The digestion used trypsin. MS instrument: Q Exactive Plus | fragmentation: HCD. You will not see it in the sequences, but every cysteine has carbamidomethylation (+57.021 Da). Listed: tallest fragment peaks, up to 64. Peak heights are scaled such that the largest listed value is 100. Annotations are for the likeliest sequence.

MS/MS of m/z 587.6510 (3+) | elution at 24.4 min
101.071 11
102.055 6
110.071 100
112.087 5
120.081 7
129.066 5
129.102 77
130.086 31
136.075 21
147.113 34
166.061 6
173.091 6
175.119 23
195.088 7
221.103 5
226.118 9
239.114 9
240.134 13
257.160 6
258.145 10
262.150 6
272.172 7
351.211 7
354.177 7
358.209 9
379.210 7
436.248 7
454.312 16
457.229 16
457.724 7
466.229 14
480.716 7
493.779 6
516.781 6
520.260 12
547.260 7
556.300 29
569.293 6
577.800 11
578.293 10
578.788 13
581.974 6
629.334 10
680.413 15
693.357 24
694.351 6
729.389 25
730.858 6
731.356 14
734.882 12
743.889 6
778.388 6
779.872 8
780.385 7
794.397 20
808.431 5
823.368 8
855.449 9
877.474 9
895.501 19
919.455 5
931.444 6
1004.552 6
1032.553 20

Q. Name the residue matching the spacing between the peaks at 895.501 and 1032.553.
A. Here the gap is 137.052, a match for histidine (H) with its residue mass of 137.059.

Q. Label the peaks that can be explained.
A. 110.071 imm(H) | 129.102 y1-H2O | 147.113 y1 | 130.086 y1-NH3 | 556.300 b11-H2O++ | 729.389 y6 | 693.357 b13++ | 1032.553 b10 | 794.397 y15-NH3++ | 895.501 b9 | 454.312 b4 | 680.413 b6 | 734.882 b14-H2O++ | 101.071 imm(Q) | 258.145 y2-NH3 | 629.334 b12++ | 226.118 int. PQ | 358.209 y3-H2O | 877.474 b9-H2O | 354.177 int. PQQ | 257.160 y2-H2O | 743.889 b14++ | 102.055 imm(E) | 516.781 b10++ | 581.974 p-NH3+++ | 112.087 imm(R-NH3) | 129.066 int. AG

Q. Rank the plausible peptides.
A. {"RLLAPEAGSHPQQTQK": 0.99}

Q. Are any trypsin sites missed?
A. 1 in total, after R1.

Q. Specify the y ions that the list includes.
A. y1 and y6.

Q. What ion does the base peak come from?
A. The peak at m/z 110.071 is the ion imm(H), which here means the immonium ion of histidine.

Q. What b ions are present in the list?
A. b4, b6, b9, b10, b12, b13 and b14.